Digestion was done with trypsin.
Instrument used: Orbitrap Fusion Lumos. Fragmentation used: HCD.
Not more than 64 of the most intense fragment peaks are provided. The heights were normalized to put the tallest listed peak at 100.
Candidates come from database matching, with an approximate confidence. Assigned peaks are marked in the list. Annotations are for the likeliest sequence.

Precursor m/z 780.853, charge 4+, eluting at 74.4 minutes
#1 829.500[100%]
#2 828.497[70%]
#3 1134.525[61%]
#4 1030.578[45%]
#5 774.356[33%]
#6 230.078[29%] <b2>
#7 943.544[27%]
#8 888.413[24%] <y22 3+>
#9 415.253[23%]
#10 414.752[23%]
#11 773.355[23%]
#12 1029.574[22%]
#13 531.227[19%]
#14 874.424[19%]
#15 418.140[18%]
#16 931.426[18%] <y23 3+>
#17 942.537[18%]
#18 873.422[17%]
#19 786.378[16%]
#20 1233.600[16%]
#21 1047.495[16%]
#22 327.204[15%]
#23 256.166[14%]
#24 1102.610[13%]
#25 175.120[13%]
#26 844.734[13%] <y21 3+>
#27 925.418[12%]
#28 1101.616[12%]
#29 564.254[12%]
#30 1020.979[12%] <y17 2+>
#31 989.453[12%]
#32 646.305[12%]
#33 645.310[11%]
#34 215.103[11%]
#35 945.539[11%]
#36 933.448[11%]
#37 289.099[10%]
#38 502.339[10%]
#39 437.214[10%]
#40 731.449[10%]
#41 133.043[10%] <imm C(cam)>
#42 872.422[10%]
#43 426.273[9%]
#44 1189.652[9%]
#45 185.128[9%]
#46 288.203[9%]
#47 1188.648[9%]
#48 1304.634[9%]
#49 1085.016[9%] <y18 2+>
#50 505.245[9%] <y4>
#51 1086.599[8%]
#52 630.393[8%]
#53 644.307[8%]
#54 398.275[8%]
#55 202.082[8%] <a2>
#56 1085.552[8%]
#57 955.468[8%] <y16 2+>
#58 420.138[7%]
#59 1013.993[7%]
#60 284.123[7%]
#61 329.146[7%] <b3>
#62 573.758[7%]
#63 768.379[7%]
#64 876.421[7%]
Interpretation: DNVEMDTFQMEC[Carbamidomethyl]LKDGTWSSKIPTC[Carbamidomethyl]K
Conf.: high, 90%
Calculated mass: 3119.3708 Da | Backbone bonds with an ion: 8 of 25 | Neutral mass: 3119.383 Da
Another precursor seems to contribute: LAAAVSNFGYDLYR (2+), giving y1 175.12, b2 185.13, b3 256.17, b4 327.20, b5 426.27, y6 786.38, y7 933.45, y8 1047.50, y9 1134.53, y10 1233.60, y11 1304.63